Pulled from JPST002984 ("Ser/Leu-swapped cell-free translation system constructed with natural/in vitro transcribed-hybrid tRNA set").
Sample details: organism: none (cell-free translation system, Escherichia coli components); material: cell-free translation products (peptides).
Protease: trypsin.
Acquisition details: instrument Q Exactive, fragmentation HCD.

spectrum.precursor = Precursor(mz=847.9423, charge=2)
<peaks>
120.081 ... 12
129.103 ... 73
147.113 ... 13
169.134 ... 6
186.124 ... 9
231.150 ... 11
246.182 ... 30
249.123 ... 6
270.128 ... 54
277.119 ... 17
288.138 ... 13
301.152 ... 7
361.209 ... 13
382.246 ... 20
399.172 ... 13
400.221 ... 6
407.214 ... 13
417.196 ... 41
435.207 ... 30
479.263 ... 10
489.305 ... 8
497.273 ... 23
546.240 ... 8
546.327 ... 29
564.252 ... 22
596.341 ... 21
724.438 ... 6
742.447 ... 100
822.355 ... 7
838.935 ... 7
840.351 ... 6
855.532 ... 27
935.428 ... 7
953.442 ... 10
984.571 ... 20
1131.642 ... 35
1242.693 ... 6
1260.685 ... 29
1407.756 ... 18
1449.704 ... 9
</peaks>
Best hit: not identified
Measured neutral mass: 1693.870 Da